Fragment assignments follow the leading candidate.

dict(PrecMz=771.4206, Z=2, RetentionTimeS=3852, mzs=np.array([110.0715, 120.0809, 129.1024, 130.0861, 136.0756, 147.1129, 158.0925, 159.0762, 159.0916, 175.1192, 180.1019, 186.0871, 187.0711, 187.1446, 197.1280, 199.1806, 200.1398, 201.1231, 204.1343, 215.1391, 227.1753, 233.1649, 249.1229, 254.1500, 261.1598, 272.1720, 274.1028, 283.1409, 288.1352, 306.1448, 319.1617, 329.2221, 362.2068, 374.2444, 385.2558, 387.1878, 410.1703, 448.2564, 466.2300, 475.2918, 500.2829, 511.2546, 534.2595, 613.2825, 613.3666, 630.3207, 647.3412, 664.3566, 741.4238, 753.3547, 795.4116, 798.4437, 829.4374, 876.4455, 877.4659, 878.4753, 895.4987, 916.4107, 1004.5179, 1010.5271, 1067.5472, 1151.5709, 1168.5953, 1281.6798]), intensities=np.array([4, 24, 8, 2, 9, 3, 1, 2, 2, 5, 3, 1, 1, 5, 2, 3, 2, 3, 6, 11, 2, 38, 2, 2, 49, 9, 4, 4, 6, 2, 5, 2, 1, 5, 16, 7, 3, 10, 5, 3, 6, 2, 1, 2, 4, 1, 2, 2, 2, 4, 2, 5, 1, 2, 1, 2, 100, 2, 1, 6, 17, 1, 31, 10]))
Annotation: {"y1": 175.12, "y2": 272.17, "y3": 385.26, "y4": 500.28, "y5": 613.37, "y6": 741.42, "y7": 798.44, "y8": 895.50, "y8^2": 448.26, "y9": 1010.53, "y10": 1067.55, "y11": 1168.60, "y12": 1281.68, "b2": 261.16, "b3": 374.24, "b4": 475.29, "b6": 647.34, "y1-NH3": 158.09, "y8-NH3": 878.48, "y11-NH3": 1151.57, "a2": 233.16, "int. TG": 159.08, "int. GQ": 186.09, "int. IT-CO": 187.14, "int. IT-H2O": 197.13, "int. LI-CO": 199.18, "int. IT": 215.14, "int. LI": 227.18, "int. TGD": 274.10, "int. PGQ": 283.14, "int. ITGD": 387.19, "int. PGQID": 511.25, "immonium F": 120.08}
Call: FLITGDPGQIDLPR [fairly high, 85%]; or FLLTGDPGQIDLPR [very low, 15%]
The sequence fits with Ile and with Leu.
PTMs: none
Elemental formula: C70H112N18O21
Calculated mass: 1540.8249 Da
Precursor mass error: +1.1 ppm
Explained intensity: 81%
Backbone bonds with an ion: 12 of 13
Neutral mass: 1540.827 Da
Order not fixed by the main ion series: F1-L2

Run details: Species sampled: Maribacter sp. MAR_2009_72. Digestion of the proteins employed trypsin. Fragmentation by HCD; spectra measured on Q Exactive HF.